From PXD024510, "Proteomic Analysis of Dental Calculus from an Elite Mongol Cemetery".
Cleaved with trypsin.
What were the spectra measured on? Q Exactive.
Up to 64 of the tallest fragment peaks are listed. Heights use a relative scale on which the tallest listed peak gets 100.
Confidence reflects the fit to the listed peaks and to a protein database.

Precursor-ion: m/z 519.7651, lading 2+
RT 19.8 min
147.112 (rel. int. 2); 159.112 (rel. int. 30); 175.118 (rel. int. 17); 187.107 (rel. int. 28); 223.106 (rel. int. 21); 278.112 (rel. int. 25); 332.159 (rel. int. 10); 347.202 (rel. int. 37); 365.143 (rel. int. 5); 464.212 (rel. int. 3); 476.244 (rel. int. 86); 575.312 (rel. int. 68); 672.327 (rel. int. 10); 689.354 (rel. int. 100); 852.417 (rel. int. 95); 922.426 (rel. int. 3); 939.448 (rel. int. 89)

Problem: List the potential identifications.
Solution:
- VSYNVEATR (prob. 99%)

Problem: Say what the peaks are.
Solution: 159.112 -> a2, 175.118 -> y1, 187.107 -> b2, 278.112 -> internal YN, 332.159 -> b3-H2O, 347.202 -> y3, 365.143 -> internal SYN, 464.212 -> b4, 476.244 -> y4, 575.312 -> y5, 672.327 -> y6-NH3, 689.354 -> y6, 852.417 -> y7, 922.426 -> y8-NH3, 939.448 -> y8

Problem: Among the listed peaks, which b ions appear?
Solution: b2 and b4.

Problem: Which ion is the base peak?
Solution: m/z 689.354 is assigned as y6, that is, the last 6 residues (NVEATR), charge 1+.

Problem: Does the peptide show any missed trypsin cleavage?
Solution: The peptide contains none.